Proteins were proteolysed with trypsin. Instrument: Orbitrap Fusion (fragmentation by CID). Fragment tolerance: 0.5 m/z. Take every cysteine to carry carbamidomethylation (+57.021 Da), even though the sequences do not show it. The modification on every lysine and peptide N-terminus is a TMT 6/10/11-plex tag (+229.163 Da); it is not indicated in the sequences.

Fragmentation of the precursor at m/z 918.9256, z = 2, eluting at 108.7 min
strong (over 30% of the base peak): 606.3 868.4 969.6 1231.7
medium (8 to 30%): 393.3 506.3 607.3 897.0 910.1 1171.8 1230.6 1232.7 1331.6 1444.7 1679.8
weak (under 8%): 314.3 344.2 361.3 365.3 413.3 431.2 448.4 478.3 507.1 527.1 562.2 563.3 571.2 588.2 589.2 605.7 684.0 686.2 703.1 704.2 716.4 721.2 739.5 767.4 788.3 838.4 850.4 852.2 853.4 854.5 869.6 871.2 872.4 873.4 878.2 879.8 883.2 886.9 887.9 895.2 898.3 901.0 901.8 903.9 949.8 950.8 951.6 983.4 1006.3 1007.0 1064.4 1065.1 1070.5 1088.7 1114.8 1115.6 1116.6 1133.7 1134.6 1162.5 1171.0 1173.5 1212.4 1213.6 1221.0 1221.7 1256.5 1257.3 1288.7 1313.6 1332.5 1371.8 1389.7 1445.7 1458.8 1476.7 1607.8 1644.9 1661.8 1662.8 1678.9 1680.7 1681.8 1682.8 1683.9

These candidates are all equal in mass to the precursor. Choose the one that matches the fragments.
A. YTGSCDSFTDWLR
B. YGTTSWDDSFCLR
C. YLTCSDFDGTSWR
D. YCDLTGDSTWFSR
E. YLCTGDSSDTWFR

Selected: C, YLTCSDFDGTSWR. b and y ions matched in the spectrum: 4 for A, 6 for B, 21 for C, 5 for D and 10 for E.

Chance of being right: 99%
Fragment assignments: 344.2 = y2-NH3, 361.3 = y2, 365.3 = a1, 393.3 = b1, 478.3 = a2, 506.3 = b2, 606.3 = y5, 767.4 = b4, 854.5 = b5, 868.4 = y7, 869.6 = y7 M+1, 910.1 = precursor-H2O^2+, 951.6 = b6-H2O, 969.6 = b6, 983.4 = y8, 1070.5 = y9, 1116.6 = b7, 1230.6 = y10, 1231.7 = b8, 1232.7 = b8 M+1, 1288.7 = b9, 1331.6 = y11, 1332.5 = y11 M+1, 1389.7 = b10, 1444.7 = y12, 1445.7 = y12 M+1, 1458.8 = b11-H2O, 1476.7 = b11, 1662.8 = b12